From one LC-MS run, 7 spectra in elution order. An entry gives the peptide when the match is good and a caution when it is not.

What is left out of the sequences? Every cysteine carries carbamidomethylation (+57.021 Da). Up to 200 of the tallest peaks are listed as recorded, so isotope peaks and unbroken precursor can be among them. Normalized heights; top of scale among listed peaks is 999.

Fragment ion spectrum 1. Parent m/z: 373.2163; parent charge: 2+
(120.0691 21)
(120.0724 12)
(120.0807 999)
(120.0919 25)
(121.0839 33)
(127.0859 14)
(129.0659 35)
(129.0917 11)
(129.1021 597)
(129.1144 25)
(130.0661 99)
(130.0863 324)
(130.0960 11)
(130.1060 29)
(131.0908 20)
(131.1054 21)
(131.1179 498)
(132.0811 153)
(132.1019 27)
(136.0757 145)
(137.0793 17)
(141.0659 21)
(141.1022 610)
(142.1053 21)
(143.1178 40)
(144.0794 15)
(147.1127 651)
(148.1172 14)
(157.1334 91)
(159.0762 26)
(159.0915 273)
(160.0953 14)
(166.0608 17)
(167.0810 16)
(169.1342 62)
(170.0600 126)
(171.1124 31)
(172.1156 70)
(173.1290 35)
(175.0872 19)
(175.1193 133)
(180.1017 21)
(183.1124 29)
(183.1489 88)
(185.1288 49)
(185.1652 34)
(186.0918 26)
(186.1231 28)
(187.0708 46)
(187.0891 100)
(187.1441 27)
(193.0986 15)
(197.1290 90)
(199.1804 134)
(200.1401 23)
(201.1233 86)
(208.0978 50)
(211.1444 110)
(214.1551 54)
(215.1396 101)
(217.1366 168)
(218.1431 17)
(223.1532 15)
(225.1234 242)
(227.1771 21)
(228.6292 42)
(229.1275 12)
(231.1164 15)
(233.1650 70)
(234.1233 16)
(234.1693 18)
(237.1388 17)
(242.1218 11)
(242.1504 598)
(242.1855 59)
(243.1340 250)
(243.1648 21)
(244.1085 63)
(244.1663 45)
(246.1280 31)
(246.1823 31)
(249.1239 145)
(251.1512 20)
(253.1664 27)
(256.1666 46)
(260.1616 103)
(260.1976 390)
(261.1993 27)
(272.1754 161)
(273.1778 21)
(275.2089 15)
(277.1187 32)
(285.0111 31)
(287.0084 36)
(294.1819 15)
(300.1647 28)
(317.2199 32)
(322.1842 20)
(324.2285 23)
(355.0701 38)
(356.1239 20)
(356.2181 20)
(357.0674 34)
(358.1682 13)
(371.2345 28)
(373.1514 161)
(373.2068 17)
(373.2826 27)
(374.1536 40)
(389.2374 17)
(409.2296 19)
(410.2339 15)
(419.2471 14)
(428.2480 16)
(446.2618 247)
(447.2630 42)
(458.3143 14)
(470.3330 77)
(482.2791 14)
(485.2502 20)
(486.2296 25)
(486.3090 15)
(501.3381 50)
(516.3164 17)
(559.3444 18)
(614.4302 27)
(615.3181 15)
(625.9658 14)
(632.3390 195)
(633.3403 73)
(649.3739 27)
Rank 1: no reliable match

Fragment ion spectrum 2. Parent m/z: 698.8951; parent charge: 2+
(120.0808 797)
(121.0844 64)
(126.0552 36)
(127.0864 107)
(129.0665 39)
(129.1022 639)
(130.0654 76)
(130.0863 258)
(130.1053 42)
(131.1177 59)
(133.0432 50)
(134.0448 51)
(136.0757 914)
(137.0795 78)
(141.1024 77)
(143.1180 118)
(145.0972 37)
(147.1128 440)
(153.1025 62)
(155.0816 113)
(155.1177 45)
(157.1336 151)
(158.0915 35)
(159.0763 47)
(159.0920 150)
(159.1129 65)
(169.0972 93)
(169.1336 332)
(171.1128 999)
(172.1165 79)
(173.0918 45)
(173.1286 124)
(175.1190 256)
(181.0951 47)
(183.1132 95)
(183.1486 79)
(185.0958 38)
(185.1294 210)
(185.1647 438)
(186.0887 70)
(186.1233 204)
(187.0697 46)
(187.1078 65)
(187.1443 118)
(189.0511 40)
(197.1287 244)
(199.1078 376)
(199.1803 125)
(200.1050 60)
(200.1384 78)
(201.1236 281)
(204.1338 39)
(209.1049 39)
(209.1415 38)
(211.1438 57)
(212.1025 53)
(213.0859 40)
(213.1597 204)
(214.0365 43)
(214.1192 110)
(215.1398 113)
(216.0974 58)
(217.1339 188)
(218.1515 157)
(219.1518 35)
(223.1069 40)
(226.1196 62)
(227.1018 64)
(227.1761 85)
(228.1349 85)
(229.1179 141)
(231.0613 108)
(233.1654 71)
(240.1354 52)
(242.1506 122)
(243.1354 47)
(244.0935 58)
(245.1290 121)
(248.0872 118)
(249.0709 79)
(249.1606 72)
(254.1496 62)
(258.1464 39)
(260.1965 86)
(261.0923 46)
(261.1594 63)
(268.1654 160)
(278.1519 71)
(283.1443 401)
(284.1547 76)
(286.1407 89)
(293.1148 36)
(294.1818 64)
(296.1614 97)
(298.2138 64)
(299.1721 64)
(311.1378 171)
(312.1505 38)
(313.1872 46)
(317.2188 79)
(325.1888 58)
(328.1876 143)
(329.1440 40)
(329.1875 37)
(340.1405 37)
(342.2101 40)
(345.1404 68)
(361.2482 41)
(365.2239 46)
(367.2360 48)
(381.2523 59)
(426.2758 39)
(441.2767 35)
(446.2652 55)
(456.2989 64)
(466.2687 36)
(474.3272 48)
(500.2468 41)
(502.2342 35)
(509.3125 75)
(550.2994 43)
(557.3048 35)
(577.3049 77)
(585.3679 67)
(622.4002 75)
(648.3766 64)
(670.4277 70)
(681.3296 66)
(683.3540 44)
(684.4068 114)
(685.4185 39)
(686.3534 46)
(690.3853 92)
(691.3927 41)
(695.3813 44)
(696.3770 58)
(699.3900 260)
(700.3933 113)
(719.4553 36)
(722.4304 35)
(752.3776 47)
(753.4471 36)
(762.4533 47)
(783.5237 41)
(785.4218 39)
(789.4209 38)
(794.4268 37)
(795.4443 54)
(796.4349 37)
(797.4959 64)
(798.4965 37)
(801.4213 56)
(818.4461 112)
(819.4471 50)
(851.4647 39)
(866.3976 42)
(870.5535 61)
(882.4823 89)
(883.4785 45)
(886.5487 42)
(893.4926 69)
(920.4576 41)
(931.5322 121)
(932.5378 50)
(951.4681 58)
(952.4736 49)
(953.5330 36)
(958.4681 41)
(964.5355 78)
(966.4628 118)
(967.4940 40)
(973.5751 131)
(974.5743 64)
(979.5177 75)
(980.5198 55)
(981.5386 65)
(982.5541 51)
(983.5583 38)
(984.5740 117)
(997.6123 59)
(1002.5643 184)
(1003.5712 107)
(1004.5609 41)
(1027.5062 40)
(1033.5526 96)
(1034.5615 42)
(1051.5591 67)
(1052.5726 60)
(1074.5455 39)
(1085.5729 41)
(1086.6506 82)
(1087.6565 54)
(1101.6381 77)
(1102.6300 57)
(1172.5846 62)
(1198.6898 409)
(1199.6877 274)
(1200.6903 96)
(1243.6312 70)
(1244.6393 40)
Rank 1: unassigned

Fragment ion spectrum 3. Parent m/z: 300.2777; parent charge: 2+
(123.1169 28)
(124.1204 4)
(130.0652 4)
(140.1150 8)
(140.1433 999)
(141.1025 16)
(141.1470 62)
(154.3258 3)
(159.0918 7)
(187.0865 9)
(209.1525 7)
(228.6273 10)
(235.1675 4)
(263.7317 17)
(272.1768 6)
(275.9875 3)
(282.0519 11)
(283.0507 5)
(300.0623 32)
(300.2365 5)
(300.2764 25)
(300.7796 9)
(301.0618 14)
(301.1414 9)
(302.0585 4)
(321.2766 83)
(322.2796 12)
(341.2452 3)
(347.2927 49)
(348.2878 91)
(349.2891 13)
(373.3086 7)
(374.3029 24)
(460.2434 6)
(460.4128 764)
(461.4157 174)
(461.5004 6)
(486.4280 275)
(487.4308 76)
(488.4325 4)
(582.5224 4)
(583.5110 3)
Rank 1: no peptide assigned

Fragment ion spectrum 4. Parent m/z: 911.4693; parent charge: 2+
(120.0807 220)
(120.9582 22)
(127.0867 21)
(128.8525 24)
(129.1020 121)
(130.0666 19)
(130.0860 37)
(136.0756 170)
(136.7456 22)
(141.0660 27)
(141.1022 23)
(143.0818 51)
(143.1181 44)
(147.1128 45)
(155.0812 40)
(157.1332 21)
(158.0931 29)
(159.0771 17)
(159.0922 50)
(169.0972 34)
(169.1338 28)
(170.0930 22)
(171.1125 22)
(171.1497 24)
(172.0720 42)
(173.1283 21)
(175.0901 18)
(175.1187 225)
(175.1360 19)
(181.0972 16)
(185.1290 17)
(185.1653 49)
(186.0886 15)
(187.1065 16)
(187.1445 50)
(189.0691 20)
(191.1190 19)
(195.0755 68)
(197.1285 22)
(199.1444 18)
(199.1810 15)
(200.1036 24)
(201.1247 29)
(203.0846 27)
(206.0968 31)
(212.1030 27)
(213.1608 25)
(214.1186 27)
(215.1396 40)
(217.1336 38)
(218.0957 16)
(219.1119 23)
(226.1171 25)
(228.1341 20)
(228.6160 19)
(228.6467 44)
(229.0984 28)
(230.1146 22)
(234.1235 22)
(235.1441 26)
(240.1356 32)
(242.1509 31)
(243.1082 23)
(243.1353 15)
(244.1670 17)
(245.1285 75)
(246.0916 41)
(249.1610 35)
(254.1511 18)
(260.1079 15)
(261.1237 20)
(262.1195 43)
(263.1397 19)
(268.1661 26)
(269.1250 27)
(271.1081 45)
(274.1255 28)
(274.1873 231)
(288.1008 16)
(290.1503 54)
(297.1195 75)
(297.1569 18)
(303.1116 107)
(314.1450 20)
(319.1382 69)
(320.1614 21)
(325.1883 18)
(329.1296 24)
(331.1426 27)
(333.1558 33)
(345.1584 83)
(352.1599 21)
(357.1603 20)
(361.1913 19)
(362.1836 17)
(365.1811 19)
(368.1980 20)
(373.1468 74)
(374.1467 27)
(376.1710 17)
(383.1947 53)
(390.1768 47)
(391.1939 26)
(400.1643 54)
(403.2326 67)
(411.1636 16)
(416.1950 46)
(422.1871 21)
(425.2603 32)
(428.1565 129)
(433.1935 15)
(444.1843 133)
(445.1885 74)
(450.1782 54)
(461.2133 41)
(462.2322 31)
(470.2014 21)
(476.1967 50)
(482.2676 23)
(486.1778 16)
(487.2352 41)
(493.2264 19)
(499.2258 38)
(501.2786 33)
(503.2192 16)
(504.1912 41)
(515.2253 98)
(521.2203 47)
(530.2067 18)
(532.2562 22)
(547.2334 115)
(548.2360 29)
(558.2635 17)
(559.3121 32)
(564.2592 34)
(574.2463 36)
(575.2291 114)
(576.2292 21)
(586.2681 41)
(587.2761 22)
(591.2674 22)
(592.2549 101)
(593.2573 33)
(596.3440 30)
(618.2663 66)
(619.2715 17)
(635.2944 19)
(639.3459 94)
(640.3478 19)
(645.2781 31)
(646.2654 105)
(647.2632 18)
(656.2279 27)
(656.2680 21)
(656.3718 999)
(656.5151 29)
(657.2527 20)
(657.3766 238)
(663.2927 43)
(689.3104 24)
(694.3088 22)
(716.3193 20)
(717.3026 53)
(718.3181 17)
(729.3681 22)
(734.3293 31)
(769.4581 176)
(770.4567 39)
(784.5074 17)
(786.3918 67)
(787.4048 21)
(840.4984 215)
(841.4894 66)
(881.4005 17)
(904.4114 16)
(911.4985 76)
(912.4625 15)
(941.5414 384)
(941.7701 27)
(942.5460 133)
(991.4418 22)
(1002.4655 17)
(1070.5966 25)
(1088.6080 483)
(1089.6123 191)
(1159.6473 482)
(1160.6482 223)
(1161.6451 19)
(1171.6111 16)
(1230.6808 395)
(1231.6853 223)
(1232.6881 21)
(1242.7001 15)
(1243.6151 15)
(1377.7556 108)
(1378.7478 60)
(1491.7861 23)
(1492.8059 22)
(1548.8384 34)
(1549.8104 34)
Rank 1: no peptide assigned

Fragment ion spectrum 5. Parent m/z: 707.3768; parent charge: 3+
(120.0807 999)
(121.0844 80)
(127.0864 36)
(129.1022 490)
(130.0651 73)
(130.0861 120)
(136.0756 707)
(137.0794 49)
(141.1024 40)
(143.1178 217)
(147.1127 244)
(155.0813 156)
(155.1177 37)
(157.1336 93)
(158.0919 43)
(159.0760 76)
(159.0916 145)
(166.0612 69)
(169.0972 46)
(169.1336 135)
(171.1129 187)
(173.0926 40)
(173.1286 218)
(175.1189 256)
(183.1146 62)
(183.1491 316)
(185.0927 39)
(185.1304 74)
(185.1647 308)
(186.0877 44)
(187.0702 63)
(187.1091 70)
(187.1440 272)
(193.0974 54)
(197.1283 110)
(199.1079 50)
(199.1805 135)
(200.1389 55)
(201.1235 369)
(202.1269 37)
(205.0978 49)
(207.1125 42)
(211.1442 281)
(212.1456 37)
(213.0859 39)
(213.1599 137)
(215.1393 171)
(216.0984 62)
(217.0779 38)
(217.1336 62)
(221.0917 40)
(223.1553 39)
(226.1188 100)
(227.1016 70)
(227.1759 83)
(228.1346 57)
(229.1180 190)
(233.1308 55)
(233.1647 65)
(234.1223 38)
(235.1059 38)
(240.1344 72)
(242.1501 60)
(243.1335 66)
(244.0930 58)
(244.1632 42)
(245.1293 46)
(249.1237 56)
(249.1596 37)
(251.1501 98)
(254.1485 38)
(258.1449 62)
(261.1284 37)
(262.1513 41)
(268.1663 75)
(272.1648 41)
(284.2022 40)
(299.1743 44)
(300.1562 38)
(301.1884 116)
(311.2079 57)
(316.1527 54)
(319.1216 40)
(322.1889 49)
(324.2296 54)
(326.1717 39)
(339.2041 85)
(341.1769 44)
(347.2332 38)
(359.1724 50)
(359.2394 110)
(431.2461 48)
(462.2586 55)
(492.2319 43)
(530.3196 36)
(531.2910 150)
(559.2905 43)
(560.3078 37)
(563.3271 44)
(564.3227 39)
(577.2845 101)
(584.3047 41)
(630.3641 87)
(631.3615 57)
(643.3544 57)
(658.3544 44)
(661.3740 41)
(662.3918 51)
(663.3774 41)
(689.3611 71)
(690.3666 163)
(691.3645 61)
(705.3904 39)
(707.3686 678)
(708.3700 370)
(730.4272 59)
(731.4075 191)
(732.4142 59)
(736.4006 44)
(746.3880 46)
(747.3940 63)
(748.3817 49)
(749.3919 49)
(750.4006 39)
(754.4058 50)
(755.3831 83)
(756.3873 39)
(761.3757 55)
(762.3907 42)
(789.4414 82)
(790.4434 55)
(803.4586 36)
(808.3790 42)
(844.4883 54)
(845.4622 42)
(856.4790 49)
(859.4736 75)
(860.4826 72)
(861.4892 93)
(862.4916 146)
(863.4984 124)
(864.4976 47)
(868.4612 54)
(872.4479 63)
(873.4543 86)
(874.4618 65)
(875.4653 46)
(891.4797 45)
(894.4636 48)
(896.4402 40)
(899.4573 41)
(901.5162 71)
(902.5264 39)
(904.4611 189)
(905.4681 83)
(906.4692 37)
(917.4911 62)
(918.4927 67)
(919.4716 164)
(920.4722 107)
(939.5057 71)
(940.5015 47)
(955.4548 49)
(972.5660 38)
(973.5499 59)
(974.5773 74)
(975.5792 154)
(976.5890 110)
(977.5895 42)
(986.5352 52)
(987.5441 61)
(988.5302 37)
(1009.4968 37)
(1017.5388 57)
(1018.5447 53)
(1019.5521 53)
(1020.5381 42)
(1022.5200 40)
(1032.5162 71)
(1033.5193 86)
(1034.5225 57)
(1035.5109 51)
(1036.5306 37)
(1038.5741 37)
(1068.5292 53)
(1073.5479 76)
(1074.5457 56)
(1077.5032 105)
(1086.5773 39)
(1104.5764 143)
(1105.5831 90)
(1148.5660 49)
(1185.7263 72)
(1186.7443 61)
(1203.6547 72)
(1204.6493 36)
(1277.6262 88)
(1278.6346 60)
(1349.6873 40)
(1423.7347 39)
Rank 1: unknown

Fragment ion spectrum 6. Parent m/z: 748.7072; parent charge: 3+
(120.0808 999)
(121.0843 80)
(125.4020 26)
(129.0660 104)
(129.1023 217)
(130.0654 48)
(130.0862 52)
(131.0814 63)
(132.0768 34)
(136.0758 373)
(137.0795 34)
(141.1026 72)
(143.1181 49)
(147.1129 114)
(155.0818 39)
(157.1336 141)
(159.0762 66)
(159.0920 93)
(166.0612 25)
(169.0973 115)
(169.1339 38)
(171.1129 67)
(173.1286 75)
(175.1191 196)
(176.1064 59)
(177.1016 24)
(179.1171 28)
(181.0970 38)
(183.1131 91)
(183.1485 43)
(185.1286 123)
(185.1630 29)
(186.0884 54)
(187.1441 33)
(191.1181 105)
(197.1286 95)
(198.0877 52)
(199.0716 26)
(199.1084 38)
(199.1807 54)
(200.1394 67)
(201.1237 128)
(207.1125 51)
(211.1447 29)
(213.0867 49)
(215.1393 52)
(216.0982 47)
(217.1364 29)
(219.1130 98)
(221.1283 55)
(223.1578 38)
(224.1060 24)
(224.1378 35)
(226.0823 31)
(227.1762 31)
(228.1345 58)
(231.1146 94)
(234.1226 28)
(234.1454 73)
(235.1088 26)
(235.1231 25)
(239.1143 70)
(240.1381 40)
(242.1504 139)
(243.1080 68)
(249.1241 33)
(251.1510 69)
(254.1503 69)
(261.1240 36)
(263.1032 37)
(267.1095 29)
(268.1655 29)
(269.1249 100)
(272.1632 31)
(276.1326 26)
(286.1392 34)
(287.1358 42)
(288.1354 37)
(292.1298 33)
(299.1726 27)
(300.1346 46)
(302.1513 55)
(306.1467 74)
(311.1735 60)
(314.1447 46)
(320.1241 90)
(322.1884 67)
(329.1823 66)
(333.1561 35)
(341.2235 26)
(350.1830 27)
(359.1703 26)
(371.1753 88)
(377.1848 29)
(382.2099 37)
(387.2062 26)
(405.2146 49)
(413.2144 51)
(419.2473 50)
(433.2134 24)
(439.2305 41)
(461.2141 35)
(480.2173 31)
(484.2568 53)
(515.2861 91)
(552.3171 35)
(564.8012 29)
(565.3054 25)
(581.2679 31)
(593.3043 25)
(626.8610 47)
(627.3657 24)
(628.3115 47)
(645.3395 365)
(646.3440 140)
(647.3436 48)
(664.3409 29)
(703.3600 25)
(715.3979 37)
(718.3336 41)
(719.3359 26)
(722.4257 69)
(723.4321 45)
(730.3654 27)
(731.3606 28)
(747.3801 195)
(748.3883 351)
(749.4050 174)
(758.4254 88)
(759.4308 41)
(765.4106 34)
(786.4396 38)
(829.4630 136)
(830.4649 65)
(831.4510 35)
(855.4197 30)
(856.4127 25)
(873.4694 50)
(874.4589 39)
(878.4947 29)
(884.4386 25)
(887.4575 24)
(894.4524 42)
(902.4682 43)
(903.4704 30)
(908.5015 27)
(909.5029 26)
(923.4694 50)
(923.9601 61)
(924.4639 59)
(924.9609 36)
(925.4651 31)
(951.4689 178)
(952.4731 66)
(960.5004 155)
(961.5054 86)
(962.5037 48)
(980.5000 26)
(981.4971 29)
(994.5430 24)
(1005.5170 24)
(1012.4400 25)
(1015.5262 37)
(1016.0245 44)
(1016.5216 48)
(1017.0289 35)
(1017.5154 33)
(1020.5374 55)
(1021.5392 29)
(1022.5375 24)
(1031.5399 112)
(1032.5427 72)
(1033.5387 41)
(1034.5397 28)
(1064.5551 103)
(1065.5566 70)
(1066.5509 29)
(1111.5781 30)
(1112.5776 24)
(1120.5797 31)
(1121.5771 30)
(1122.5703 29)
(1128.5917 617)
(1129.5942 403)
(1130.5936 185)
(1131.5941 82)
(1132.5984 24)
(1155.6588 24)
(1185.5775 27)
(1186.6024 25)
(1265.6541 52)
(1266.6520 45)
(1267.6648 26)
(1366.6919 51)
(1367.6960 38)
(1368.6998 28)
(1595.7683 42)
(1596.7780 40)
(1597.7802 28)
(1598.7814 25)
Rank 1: no peptide assigned

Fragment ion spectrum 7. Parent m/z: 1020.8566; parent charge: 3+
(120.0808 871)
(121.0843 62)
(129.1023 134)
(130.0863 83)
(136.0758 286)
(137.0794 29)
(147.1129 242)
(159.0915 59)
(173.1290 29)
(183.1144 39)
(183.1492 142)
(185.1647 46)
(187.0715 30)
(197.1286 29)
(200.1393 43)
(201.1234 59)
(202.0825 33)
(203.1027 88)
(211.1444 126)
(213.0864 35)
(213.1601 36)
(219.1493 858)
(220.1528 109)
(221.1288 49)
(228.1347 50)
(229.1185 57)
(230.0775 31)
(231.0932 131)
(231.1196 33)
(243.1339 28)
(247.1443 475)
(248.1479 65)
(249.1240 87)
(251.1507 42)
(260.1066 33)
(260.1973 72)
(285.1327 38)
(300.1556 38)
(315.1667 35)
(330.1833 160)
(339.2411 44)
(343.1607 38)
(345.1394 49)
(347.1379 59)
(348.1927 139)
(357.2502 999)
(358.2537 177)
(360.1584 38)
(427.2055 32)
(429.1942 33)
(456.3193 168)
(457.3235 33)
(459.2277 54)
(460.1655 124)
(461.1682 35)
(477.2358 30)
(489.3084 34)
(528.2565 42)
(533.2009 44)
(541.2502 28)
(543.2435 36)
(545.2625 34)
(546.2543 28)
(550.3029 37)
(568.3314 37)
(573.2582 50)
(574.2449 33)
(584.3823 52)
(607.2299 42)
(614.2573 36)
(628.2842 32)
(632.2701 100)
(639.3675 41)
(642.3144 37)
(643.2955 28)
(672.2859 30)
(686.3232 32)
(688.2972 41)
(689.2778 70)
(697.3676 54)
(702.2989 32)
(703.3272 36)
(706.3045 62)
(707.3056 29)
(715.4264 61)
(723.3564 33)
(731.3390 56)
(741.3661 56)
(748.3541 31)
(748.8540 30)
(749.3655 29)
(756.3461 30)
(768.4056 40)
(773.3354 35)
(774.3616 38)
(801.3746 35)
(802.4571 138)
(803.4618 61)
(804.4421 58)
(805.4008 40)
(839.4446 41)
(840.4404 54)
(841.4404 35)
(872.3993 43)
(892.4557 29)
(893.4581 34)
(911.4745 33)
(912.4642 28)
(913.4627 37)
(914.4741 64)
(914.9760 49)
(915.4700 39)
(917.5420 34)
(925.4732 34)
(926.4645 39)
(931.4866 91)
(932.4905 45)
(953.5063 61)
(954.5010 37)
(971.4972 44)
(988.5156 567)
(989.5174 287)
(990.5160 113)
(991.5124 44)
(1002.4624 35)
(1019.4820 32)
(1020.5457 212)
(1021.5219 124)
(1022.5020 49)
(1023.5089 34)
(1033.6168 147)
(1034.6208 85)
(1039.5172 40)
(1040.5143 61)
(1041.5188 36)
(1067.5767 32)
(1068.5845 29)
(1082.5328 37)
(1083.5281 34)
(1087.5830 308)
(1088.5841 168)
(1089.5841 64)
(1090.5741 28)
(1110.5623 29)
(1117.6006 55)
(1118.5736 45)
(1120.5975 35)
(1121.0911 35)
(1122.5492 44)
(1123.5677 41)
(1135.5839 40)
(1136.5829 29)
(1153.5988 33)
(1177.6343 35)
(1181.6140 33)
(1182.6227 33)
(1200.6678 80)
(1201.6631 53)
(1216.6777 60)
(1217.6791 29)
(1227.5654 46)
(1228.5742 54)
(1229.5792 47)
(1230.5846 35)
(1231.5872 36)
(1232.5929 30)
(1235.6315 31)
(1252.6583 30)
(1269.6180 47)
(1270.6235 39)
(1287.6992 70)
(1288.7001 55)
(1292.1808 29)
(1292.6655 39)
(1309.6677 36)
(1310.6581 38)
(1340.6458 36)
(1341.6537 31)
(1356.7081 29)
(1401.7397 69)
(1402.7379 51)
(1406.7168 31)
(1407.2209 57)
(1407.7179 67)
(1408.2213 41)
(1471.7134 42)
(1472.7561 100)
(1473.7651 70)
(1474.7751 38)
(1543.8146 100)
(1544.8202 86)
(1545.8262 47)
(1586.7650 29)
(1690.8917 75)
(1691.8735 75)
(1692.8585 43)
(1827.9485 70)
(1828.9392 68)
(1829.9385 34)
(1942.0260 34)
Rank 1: no reliable match

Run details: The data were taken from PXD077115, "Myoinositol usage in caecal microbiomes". Organism of origin: Gallus gallus. Sample conditions: material: enrichment culture cell pellet from caecal digesta; treatment: 13C-labelled myo-inositol, 1 mM; dose: 1 mM; time: 8 hour incubation; medium: anaerobic minimal medium, 39 °C. The protease here was trypsin. Mass spectrometer Q Exactive HF, fragmentation HCD.